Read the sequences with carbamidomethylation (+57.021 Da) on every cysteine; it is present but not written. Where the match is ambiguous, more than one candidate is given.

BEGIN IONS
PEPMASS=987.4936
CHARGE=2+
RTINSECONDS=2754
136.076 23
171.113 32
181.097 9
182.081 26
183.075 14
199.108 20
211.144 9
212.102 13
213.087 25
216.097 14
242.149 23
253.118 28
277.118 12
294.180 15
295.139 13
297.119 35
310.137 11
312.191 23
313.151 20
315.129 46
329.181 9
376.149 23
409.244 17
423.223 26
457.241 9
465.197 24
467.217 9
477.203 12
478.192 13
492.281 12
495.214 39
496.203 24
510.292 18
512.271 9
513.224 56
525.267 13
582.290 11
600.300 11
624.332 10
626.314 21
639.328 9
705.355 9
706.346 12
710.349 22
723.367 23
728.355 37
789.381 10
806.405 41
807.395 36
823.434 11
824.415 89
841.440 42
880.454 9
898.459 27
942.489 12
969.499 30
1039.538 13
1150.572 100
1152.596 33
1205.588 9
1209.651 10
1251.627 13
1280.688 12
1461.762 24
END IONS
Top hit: EANPTPLTPGASSLSQLGAY [90%]
Precursor error: -0.8 ppm
Share of listed intensity explained: 65%
Cleavages seen: 8 of 19
Organism: Homo sapiens
Residues the ladder does not order: E1-N3, P4-T5, P6-L7, P9-Q16
Peak assignments: 136.076 immonium Y | 171.113 internal-LG | 181.097 internal-PT-H2O | 182.081 y1 | 183.075 b2-H2O | 199.108 internal-PT | 211.144 internal-PL | 212.102 internal-NP | 216.097 internal-SQ | 242.149 internal-QL | 253.118 y2 | 294.180 internal-TPL-H2O | 295.139 internal-NPT-H2O | 297.119 b3-H2O | 310.137 y3 | 312.191 internal-TPL | 313.151 internal-NPT | 315.129 b3 | 329.181 internal-LSQ | 409.244 internal-PTPL | 423.223 y4 | 495.214 b5-H2O | 496.203 b5-NH3 | 510.292 internal-PTPLT | 513.224 b5 | 705.355 b7-H2O | 706.346 b7-NH3 | 723.367 b7 | 806.405 b8-H2O | 807.395 b8-NH3 | 824.415 b8 | 1150.572 y12 | 1205.588 b13-H2O | 1251.627 y13 | 1461.762 y15

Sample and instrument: The biological material was derived from Homo sapiens. The spectra were recorded with HCD fragmentation.